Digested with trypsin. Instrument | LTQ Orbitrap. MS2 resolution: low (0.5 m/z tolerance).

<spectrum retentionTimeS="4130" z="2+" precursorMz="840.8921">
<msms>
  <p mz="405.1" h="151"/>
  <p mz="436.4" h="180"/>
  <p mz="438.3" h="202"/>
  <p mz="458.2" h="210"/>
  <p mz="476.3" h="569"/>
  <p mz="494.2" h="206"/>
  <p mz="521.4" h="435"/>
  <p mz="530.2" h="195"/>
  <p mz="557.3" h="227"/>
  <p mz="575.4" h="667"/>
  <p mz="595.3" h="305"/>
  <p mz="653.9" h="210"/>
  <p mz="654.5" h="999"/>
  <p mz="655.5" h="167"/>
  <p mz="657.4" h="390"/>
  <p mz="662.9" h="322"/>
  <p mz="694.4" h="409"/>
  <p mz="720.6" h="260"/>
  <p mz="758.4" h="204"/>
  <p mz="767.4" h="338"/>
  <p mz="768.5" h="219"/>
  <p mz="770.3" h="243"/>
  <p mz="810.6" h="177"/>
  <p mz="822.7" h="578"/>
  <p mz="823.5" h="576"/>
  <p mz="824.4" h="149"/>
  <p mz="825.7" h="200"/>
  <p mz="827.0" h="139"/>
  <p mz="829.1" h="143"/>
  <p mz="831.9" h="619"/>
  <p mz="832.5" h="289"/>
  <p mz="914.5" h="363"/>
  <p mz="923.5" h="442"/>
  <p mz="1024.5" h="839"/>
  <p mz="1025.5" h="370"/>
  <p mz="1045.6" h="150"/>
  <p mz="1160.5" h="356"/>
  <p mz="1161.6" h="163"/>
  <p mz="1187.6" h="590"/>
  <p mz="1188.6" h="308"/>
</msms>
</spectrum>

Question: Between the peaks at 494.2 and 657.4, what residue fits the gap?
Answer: The gap amounts to 163.2; the matching residue is tyrosine (Y) at residue mass 163.1.

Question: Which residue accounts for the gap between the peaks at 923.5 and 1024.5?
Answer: The interval measures 101.0 and matches threonine (T), residue mass 101.0.

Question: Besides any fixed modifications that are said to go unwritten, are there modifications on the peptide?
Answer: Yes, it is modified: carbamidomethylation on C12.

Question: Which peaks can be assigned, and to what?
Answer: y4 521.4; y6 +MD 767.4; y8 +GV 923.5; y9 +T 1024.5; y10 +Y 1187.6; y11++ +H 662.9; y12++ +D 720.6; b5 494.2; b6 +Y 657.4; b7 +T 758.4; b9 +GV 914.5; b10 +M 1045.6; b11 +D 1160.5; y11-H2O++ 653.9; b5-H2O 476.3; precursor-H2O++ 831.9; y6 isotope 768.5; y9 isotope 1025.5; b11 isotope 1161.6; y10 isotope 1188.6

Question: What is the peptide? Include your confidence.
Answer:
#1 AAVDHYTGVMDC(+57.02)LTK	high, 99%

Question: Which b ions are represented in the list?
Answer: b5, b6, b7, b9, b10 and b11.

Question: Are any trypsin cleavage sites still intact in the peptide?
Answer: Zero.

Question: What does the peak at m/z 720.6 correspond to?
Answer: Ion y12++ is the peak at m/z 720.6: the last 12 residues (DHYTGVMDCLTK), charge 2+.

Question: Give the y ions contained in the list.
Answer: y4, y6, y8, y9, y10, y11 and y12.